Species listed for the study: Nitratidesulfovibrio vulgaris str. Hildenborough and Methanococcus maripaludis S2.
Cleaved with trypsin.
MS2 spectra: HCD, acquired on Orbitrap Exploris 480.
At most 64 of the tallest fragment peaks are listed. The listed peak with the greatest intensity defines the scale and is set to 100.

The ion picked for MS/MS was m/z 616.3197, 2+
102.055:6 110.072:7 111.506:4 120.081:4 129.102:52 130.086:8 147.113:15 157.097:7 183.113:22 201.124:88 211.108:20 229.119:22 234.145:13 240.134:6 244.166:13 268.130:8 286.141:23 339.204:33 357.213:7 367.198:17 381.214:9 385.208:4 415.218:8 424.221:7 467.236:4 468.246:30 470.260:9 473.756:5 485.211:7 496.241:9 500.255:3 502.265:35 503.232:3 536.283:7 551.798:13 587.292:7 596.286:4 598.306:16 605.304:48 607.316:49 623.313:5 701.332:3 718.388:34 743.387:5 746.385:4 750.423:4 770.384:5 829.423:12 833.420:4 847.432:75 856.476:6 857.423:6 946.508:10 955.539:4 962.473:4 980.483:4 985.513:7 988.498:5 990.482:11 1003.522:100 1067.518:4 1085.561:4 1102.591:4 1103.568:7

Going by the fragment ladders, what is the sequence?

Precursor m/z = 616.3197, charge = 2+, neutral mass = 1230.625 Da.

y ladder from the C-terminus, baseline water + proton = 19.018:
y1 147.113: +128.095 = K
y2 234.145: +87.032 = S
y3 381.214: +147.069 = F
y4 468.246: +87.032 = S
y5 605.304: +137.058 = H
y6 718.388: +113.084 = L/I
y7 847.432: +129.044 = E
y8 946.508: +99.076 = V
y9 1003.522: +57.014 = G
y10 1102.591: +99.069 = V
The last y ion falls 129.04 short of MH+, which corresponds to E

With a proton (1.007) as the starting point, the b ladder from the N-terminus reads:
b2 229.119: +228.112 = a gap that fits D + L/I, or E + V, or M + P (order open)
b3 286.141: +57.022 = G
b4 385.208: +99.067 = V

The match is the peptide EVGVEIHSFSK. Its calculated mass is 1230.624 Da. Note that the steps do not separate L from I.

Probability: 99%
Peak identities: 147.113 (y1), 234.145 (y2), 381.214 (y3), 468.246 (y4), 605.304 (y5), 718.388 (y6), 847.432 (y7), 424.221 (y7++), 946.508 (y8), 473.756 (y8++), 1003.522 (y9), 502.265 (y9++), 1102.591 (y10), 551.798 (y10++), 229.119 (b2), 286.141 (b3), 385.208 (b4), 129.102 (y1-H2O), 130.086 (y1-NH3), 587.292 (y5-H2O), 829.423 (y7-H2O), 415.218 (y7-H2O++), 985.513 (y9-H2O), 1085.561 (y10-NH3), 211.108 (b2-H2O), 268.130 (b3-H2O), 367.198 (b4-H2O), 496.241 (b5-H2O), 746.385 (b7-H2O), 833.420 (b8-H2O), 980.483 (b9-H2O), 1067.518 (b10-H2O), 102.055 (a1), 201.124 (a2), 357.213 (a4), 607.316 (precursor-H2O++), 157.097 (internal-VG), 110.072 (immonium H), 120.081 (immonium F)